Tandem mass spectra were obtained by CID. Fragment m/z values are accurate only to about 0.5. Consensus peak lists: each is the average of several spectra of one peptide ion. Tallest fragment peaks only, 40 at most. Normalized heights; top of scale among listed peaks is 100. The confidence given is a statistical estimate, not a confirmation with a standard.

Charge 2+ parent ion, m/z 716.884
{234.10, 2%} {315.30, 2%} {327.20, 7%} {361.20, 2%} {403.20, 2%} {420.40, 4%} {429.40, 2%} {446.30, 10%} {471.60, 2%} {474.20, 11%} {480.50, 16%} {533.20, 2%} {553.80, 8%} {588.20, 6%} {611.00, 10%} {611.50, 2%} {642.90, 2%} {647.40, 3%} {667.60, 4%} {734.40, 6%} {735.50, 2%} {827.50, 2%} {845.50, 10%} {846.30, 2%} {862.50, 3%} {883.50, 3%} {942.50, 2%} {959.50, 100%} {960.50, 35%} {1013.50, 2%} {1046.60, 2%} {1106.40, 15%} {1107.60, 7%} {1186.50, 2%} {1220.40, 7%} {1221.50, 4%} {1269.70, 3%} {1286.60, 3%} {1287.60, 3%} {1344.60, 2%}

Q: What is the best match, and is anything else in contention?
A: VLNFPQSNLC(+57.02)LK - 99%

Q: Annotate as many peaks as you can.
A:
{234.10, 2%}[none] {315.30, 2%}[none] {327.20, 7%}[b3] {361.20, 2%}[none] {403.20, 2%}[y3-NH3] {420.40, 4%}[y3] {429.40, 2%}[none] {446.30, 10%}[a4] {471.60, 2%}[none] {474.20, 11%}[b4] {480.50, 16%}[y8++] {533.20, 2%}[y4] {553.80, 8%}[y9++] {588.20, 6%}[none] {611.00, 10%}[y10++] {611.50, 2%}[none] {642.90, 2%}[none] {647.40, 3%}[y5] {667.60, 4%}[y11++] {734.40, 6%}[y6] {735.50, 2%}[y6 isotope] {827.50, 2%}[none] {845.50, 10%}[y7-NH3] {846.30, 2%}[none] {862.50, 3%}[y7] {883.50, 3%}[b8-NH3] {942.50, 2%}[y8-NH3] {959.50, 100%}[y8] {960.50, 35%}[y8 isotope] {1013.50, 2%}[b9] {1046.60, 2%}[none] {1106.40, 15%}[y9] {1107.60, 7%}[y9 isotope] {1186.50, 2%}[none] {1220.40, 7%}[none] {1221.50, 4%}[none] {1269.70, 3%}[b11-NH3] {1286.60, 3%}[b11] {1287.60, 3%}[b11 isotope] {1344.60, 2%}[none]

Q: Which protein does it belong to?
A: Phytase AppA (appA, P07102), residues 191 to 202.

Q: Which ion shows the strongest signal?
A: The peak at m/z 959.50 belongs to y8, i.e. the last 8 residues (PQSNLCLK), charge 1+.

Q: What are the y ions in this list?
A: y3, y4, y5, y6, y7, y8, y9, y10 and y11.

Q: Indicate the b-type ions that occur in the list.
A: b3, b4, b9 and b11.